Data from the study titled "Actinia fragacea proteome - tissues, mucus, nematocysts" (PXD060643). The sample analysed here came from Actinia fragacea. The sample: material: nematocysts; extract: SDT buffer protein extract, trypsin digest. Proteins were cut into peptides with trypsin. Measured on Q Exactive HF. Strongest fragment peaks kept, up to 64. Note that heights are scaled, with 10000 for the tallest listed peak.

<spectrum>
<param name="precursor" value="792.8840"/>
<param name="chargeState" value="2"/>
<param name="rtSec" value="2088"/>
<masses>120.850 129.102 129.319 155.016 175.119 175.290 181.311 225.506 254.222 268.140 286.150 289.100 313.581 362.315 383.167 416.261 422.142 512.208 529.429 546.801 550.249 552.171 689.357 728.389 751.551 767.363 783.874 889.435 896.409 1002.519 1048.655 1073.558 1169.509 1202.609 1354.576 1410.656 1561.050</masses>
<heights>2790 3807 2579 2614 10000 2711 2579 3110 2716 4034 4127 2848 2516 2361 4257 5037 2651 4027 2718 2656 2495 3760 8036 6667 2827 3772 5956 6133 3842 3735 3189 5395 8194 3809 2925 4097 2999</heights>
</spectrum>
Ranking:
- [-17.0265]-QRDEALAESGELQR [high]
PTMs: cyclisation to pyroglutamate on the N-terminus | Chemical formula: C64H105N21O26 | Calculated mass: 1583.7540 Da | Mass error: -0.3 ppm | Neutral mass: 1583.753 Da | Order taken from the database: Q1-R2, S9-E11, L12-Q13
Annotation:
  175.119 y1
  268.140 b2
  286.150 y2-17
  383.167 b3
  416.261 y3
  512.208 b4
  689.357 y6
  767.363 b7
  783.874 precursor-18^2
  889.435 y8
  896.409 b8
  1002.519 y9
  1073.558 y10
  1169.509 b11
  1202.609 y11
  1410.656 b13